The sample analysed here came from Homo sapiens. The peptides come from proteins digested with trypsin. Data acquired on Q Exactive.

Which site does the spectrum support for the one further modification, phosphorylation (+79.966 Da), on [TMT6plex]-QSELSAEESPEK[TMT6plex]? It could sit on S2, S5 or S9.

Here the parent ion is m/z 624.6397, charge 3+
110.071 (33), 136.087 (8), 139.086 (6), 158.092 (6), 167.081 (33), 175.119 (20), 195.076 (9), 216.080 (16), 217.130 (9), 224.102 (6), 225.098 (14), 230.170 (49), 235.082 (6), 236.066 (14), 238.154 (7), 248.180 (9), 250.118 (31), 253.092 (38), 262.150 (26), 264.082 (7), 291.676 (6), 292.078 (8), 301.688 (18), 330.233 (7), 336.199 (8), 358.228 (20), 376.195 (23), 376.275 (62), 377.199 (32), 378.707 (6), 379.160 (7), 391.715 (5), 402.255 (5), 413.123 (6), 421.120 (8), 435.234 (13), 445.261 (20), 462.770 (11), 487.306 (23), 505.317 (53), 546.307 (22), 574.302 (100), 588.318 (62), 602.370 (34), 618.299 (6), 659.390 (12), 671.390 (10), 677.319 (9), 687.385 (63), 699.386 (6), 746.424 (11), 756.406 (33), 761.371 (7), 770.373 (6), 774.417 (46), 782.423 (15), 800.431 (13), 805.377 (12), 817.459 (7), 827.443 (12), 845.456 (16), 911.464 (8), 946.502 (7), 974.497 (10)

Judged by b5 at 774.417, b6 at 845.456 and b7 at 974.497, the fit is to S9 and not to S5. The modification must be on S9, not on S2, to fit b3 at 574.302, b4 at 687.385 and b5 at 774.417. The site turns out to be S9: [TMT6plex]-QSELSAEES[Phospho]PEK[TMT6plex].

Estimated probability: 99%
Peak labels:
m/z 230.170: tag ion
m/z 301.688: y3^2
m/z 330.233: a1
m/z 336.199: y4-98^2
m/z 358.228: b1
m/z 376.275: y1
m/z 445.261: b2
m/z 487.306: y2-18
m/z 505.317: y2
m/z 546.307: a3
m/z 574.302: b3
m/z 602.370: y3
m/z 659.390: a4
m/z 671.390: y4-98
m/z 687.385: b4
m/z 746.424: a5
m/z 756.406: b5-18
m/z 774.417: b5
m/z 800.431: y5-98
m/z 817.459: a6
m/z 827.443: b6-18
m/z 845.456: b6
m/z 946.502: a7
m/z 974.497: b7